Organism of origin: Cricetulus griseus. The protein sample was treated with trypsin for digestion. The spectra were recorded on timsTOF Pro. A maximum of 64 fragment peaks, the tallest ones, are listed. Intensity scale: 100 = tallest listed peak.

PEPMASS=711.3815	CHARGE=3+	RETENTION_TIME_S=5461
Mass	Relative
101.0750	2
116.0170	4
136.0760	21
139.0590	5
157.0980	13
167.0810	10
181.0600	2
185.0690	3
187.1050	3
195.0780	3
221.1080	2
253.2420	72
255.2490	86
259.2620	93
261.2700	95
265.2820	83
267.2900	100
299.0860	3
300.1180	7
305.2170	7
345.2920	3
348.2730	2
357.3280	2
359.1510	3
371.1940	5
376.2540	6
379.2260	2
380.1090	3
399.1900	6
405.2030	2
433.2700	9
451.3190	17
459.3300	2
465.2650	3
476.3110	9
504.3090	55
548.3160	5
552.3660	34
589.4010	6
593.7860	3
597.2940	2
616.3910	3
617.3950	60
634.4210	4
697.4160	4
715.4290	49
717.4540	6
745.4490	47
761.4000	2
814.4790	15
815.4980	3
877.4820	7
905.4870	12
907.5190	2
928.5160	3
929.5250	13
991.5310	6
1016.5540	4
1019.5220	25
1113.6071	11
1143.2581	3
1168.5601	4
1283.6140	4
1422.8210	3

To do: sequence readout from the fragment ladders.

The precursor m/z of 711.3815 at charge 3+ translates to a neutral mass of 2131.123 Da.

y ladder, starting at 19.018 for water plus a proton, read from the C-terminus:
y1 451.3190: +432.3012 = K(+304.21)
y2 552.3660: +101.0470 = T
y3 715.4290: +163.0630 = Y
y5 929.5250: +214.0960 = tentatively D + V, order unknown
y6 1016.5540: +87.0290 = S
y7 1113.6071: +97.0531 = P
Spacing between the final y ion and MH+: 1018.52 = a gap, left open

Start at 1.007 (a proton) and follow the b series from the N-terminus:
b1 376.2540: +375.2467 = A with the terminal +304.21
b2 433.2700: +57.0160 = G
b3 504.3090: +71.0390 = A
b4 617.3950: +113.0860 = L/I
b5 745.4490: +128.0540 = Q
b6 905.4870: +160.0380 = C(+57.02)
b7 1019.5220: +114.0350 = N

Reading, N- to C-terminus: [TMTpro]-AGALQC[Carbamidomethyl]NPS<gap 214.0960>YTK[TMTpro] (unresolved stretches are given as masses). Leu and Ile weigh the same, so both are written L.

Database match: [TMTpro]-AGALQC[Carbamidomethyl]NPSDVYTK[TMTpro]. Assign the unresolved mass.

The gap of 214.0960 is DV, calculated 214.095.
The peptide's calculated mass is 2131.123 Da.

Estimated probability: 0.99
Peak assignments: 451.3190 -> y1 +K[TMTpro], 552.3660 -> y2 +T, 715.4290 -> y3 +Y, 929.5250 -> y5 +DV, 465.2650 -> y5^2+, 1016.5540 -> y6 +S, 1113.6071 -> y7 +P, 376.2540 -> b1 +[TMTpro]-A, 433.2700 -> b2 +G, 504.3090 -> b3 +A, 617.3950 -> b4 +L, 745.4490 -> b5 +Q, 905.4870 -> b6 +C[Carbamidomethyl], 1019.5220 -> b7 +N, 697.4160 -> y3-H2O, 476.3110 -> a3, 589.4010 -> a4, 717.4540 -> a5, 877.4820 -> a6, 991.5310 -> a7, 300.1180 -> internal PSD, 136.0760 -> imm(Y)